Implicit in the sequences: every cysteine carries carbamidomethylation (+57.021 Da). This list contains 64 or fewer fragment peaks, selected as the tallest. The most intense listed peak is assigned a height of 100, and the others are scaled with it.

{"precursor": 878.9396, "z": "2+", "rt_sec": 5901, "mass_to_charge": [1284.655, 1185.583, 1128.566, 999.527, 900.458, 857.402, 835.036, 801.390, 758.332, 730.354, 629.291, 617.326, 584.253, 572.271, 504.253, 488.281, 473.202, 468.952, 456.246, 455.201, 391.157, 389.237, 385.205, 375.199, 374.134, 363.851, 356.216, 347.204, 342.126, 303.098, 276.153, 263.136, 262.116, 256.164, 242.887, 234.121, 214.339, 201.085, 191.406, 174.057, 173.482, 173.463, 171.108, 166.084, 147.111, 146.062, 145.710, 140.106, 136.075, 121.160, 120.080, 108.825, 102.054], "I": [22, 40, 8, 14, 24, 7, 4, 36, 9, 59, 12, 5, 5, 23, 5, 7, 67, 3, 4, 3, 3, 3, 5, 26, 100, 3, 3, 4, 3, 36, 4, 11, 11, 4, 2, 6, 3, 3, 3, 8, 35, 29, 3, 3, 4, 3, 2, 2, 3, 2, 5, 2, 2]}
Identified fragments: y1+ (147.111), y2+ (276.153), y3+ (389.237), y6+ (730.354), y7+ (801.390), y8+ (900.458), y9+ (999.527), y10+ (1128.566), y11+ (1185.583), y12+ (1284.655), b1+ (174.057), b2+ (303.098), b3+ (374.134), b4+ (473.202), b5+ (572.271), b6+ (629.291), b7+ (758.332), b8+ (857.402), a1+ (146.062), int. EA (201.085), int. VVG (256.164), int. PED (342.126), int. VVGE (385.205), int. PEDLE (584.253), immonium E (102.054)
Likeliest peptide: [Acetyl]-MEAVVGEVVAPEDLEK (0.99)
Modified residues: acetylation on the N-terminus; Formula: C76H125N17O28S; Monoisotopic mass: 1755.8601 Da; Intensity explained: 72%; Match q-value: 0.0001; Residues whose order the peaks leave open: P11-D13

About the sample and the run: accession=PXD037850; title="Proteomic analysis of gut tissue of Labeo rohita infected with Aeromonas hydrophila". Sample: Labeo rohita. Sample details: material: intestine tissue; treatment: vehicle (PBS injection); time: 48 hours post infection. Proteolysis was carried out with trypsin. Instrument: Orbitrap Fusion, HCD.